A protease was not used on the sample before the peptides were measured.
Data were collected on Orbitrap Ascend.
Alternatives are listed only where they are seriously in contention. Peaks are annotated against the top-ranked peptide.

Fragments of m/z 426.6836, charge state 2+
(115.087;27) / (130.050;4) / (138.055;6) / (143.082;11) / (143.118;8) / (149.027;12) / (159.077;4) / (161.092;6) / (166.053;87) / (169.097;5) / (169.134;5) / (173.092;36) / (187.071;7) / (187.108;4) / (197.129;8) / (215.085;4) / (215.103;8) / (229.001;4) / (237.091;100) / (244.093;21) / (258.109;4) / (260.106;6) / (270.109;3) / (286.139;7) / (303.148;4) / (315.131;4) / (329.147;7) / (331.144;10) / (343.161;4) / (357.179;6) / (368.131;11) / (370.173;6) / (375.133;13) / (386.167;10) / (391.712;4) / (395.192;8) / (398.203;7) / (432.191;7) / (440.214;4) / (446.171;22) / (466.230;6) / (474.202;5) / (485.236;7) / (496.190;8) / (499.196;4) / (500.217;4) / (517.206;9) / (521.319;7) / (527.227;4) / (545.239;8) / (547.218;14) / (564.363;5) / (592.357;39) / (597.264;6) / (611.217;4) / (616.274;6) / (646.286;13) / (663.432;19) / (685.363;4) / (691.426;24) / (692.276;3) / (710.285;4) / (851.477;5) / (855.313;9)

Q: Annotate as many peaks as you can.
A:
115.087  a2
143.082  b2
166.053  y1
173.092  y2-CH4SO
237.091  y2
244.093  DAG internal
260.106  AGM internal
286.139  AVD internal
331.144  AGMA internal
343.161  VDAG internal
357.179  b4
368.131  y3
375.133  DAGM internal
432.191  y5-CH4SO
485.236  b6
496.190  y5
547.218  y6-CH4SO
611.217  y6
616.274  b7
646.286  y7-CH4SO
692.276  y7-H2O
710.285  y7

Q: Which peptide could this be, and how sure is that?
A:
1. AAVDAGMAM[Oxidation]: almost certain

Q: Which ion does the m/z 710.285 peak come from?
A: The signal at m/z 710.285 corresponds to y7, namely the last 7 residues (VDAGMAM), charge 1+.

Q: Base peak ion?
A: m/z 237.091 is labelled y2, which refers to the last 2 residues (AM), charge 1+.

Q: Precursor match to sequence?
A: The expected m/z is 426.6831, making the error +1.1 ppm.

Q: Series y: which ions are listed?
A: y1, y2, y3, y5, y6 and y7.